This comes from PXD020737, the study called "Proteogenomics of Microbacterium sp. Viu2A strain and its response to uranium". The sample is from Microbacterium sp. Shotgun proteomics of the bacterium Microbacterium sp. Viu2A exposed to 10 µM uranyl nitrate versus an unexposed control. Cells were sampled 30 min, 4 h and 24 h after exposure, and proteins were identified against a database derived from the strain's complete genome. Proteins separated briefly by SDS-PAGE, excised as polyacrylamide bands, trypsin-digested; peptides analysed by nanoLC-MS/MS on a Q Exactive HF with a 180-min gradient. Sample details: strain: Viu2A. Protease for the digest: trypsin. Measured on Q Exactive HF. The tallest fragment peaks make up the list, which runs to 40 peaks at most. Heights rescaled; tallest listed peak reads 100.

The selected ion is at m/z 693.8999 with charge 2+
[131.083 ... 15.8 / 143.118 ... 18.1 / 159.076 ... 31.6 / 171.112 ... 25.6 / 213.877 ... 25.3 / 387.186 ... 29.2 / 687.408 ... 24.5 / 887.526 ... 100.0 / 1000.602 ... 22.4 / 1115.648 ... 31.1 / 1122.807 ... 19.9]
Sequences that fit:
#1 SALDISLAQTVLR	0.90
Modified residues: none | Elemental formula: C60H107N17O20 | Mass error: -1.9 ppm | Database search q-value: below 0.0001 | From protein: Chromosomal replication initiator protein DnaA (dnaA, A0ACD4B6B5) | Protein positions: 346-358 | Observed mass: 1385.785 Da | Order not fixed by the main ion series: S1-A2, S6-L7, A8-R13
Annotated peaks:
- y8, 887.526
- b2, 159.076
- y10, 1115.648
- b4, 387.186
- y6, 687.408
- y9, 1000.602
- a2, 131.083